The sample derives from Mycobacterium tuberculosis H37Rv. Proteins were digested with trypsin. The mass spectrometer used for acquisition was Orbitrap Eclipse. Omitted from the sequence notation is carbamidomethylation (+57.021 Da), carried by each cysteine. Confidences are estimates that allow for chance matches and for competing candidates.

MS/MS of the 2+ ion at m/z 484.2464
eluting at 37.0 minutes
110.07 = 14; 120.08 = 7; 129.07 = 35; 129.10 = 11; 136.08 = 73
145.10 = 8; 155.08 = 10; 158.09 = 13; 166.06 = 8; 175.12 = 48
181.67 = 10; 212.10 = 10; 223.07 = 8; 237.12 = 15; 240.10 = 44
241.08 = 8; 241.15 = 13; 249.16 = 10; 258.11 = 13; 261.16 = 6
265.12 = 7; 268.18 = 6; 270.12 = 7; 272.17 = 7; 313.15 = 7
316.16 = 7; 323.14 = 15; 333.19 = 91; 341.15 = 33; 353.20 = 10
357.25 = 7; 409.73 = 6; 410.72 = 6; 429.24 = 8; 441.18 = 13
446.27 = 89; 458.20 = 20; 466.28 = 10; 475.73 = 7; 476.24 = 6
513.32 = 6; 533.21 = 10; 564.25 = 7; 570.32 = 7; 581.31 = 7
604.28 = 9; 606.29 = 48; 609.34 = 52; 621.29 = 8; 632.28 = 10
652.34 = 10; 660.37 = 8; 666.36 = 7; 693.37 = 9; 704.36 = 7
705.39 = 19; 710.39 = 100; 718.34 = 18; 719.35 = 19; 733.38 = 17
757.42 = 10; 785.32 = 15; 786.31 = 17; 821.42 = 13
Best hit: EQTYLGTR
Match probability: 99%
Theoretical neutral mass: 966.4771 Da | Mass error: +1.2 ppm | Explained intensity: 55% | Bonds covered: 5 of 7 | Source protein: tRNA dimethylallyltransferase (miaA, P9WJW1) | Residues: 263-270 | Protein's organism: Mycobacterium tuberculosis | Precursor neutral mass: 966.478 Da
Marked peaks:
110.07 = 14 none; 120.08 = 7 none; 129.07 = 35 none; 129.10 = 11 none; 136.08 = 73 imm(Y)
145.10 = 8 none; 155.08 = 10 none; 158.09 = 13 y1-17; 166.06 = 8 none; 175.12 = 48 y1
181.67 = 10 none; 212.10 = 10 none; 223.07 = 8 none; 237.12 = 15 int. TY-28; 240.10 = 44 b2-18
241.08 = 8 b2-17; 241.15 = 13 none; 249.16 = 10 none; 258.11 = 13 b2; 261.16 = 6 none
265.12 = 7 int. TY; 268.18 = 6 none; 270.12 = 7 none; 272.17 = 7 none; 313.15 = 7 none
316.16 = 7 y3-17; 323.14 = 15 none; 333.19 = 91 y3; 341.15 = 33 b3-18; 353.20 = 10 none
357.25 = 7 none; 409.73 = 6 none; 410.72 = 6 y7-18^2; 429.24 = 8 y4-17; 441.18 = 13 none
446.27 = 89 y4; 458.20 = 20 none; 466.28 = 10 none; 475.73 = 7 p-17^2; 476.24 = 6 none
513.32 = 6 none; 533.21 = 10 none; 564.25 = 7 none; 570.32 = 7 none; 581.31 = 7 none
604.28 = 9 none; 606.29 = 48 none; 609.34 = 52 y5; 621.29 = 8 none; 632.28 = 10 none
652.34 = 10 none; 660.37 = 8 none; 666.36 = 7 none; 693.37 = 9 y6-17; 704.36 = 7 none
705.39 = 19 none; 710.39 = 100 y6; 718.34 = 18 none; 719.35 = 19 none; 733.38 = 17 none
757.42 = 10 none; 785.32 = 15 none; 786.31 = 17 none; 821.42 = 13 y7-17
Probable second peptide in the scan: DRTCVVPGCGATR/3 at m/z 483.56, with b4 533.21, y5 564.25, b5 632.28, y7 718.34